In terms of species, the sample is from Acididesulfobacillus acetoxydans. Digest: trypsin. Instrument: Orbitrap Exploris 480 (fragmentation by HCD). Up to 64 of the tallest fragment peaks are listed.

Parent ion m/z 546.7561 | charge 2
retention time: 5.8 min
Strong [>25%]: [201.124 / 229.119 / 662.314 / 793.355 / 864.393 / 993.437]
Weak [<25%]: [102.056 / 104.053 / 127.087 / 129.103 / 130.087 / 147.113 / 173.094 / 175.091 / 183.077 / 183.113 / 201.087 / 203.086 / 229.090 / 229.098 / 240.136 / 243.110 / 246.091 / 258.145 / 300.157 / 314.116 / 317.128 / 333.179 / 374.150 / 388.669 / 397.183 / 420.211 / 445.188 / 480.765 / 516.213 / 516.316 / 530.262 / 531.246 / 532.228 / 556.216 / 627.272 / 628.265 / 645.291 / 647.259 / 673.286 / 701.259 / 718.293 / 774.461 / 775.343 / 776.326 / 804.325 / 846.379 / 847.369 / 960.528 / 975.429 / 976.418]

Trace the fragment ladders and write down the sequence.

Precursor m/z 546.7561, charge 2+, neutral mass 1091.498 Da.

y series, C-terminal end first, starting from the mass of water plus a proton (19.018):
y1 147.113: +128.095 = K
y? 333.179: +186.066 = a gap consistent with W, or A + D, or E + G
y? 420.211: +87.032 = S
y? 662.314: +242.103 = a gap consistent with N + Q
y? 793.355: +131.041 = M
y? 864.393: +71.038 = A
y? 993.437: +129.044 = E
From the final y ion to the full peptide (MH+): 99.07 = V

b ladder, starting at 1.007 for a proton, read from the N-terminus:
b2 229.119: +228.112 = a gap consistent with D + L/I, or E + V, or M + P
b3 300.157: +71.038 = A

Partial sequence: VEAM[242.103]S[186.066]K.

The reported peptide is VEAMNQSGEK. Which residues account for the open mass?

242.103 Da is NQ, whose residues add up to 242.102.
186.066 Da is GE, whose residues add up to 186.064.
Calculated mass 1091.492 Da; observed 1091.498 Da.

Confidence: 0.99
Peak labels: 102.056 [imm(E)] | 104.053 [imm(M)] | 129.103 [y1-H2O] | 130.087 [y1-NH3] | 147.113 [y1] | 173.094 [EA-CO internal] | 175.091 [AM-CO internal] | 183.077 [EA-H2O internal] | 201.087 [EA internal] | 201.124 [a2] | 203.086 [AM internal] | 229.119 [b2] | 243.110 [NQ internal] | 246.091 [MN internal] | 258.145 [y2-H2O] | 300.157 [b3] | 317.128 [AMN internal] | 333.179 [y3] | 374.150 [MNQ internal] | 388.669 [y7-NH3++] | 397.183 [y7++] | 420.211 [y4] | 445.188 [AMNQ internal] | 530.262 [y5-H2O] | 531.246 [y5-NH3] | 645.291 [y6-NH3] | 662.314 [y6] | 775.343 [y7-H2O] | 776.326 [y7-NH3] | 793.355 [y7] | 846.379 [y8-H2O] | 847.369 [y8-NH3] | 864.393 [y8] | 975.429 [y9-H2O] | 976.418 [y9-NH3] | 993.437 [y9]